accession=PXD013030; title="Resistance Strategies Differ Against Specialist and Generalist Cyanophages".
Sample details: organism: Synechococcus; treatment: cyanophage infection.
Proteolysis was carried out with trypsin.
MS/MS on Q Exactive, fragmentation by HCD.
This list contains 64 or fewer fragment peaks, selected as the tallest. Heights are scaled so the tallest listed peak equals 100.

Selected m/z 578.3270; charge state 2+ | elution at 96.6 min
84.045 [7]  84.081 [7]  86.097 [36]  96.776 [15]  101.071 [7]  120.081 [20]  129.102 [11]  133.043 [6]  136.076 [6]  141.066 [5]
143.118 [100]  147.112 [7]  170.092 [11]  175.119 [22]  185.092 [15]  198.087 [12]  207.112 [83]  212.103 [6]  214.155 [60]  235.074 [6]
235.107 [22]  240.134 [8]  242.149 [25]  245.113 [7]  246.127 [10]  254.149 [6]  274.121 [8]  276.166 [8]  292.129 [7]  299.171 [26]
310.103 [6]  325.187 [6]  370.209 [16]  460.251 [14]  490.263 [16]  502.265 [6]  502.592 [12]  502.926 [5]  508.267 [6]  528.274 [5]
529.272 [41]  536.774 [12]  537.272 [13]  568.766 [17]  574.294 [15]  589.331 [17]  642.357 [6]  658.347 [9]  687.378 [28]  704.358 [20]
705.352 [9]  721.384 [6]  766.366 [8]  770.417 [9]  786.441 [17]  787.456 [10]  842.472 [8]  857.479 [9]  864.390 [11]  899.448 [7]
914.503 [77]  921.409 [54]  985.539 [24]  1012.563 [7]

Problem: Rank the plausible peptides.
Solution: [+57.0215]-LAGAVLNPSTR
Reliability: 85%

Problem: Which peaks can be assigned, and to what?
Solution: 86.097: imm L/I; 143.118: a1; 175.119: y1; 185.092: int. PS; 212.103: int. NP; 214.155: a2; 242.149: b2; 276.166: y2; 299.171: b3; 325.187: int. LNP; 370.209: b4; 460.251: y4; 574.294: y5; 687.378: y6; 786.441: y7; 857.479: y8; 914.503: y9; 985.539: y10

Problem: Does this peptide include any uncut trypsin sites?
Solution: The peptide contains none.

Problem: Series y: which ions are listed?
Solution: y1, y2, y4, y5, y6, y7, y8, y9 and y10.